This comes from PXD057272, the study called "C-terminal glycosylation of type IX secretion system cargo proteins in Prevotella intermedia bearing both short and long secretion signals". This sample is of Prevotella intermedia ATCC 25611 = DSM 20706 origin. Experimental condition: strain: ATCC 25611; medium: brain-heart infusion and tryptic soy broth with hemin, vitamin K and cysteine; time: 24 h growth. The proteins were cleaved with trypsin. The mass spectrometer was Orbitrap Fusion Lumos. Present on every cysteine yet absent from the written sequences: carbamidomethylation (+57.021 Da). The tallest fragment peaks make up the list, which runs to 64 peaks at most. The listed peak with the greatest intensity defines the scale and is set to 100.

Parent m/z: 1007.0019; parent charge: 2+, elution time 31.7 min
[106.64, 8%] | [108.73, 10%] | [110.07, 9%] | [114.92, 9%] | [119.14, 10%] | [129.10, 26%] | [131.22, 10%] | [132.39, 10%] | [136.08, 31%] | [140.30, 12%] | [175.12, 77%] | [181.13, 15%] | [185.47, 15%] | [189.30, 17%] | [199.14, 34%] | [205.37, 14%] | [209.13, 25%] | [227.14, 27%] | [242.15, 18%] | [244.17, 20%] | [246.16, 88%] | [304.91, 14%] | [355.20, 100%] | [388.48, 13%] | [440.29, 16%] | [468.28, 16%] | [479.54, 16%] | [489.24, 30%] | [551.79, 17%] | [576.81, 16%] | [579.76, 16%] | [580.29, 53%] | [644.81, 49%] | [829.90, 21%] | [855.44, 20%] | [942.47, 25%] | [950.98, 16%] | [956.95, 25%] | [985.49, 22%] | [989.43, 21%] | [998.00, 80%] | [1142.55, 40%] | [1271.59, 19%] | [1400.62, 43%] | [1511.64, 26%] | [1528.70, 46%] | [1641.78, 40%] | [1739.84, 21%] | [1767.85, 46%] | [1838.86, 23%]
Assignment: [+42.0106]-ALQIQEEGTENRINEAR
ID confidence: likely, 80%
Next best: something unlisted [long shot, 20%]
Observed mass: 2011.989 Da
Fragment matches: 175.12 -> y1, 246.16 -> y2, 489.24 -> y4, 551.79 -> y9++, 580.29 -> y10++, 644.81 -> y11++, 829.90 -> y14++, 227.14 -> b2, 355.20 -> b3, 468.28 -> b4, 1767.85 -> b15, 855.44 -> y7-NH3, 1142.55 -> y10-NH3, 1271.59 -> y11-NH3, 1400.62 -> y12-NH3, 1528.70 -> y13-NH3, 1641.78 -> y14-NH3, 209.13 -> b2-H2O, 199.14 -> a2, 440.29 -> a4, 998.00 -> precursor-H2O++, 242.15 -> LQ internal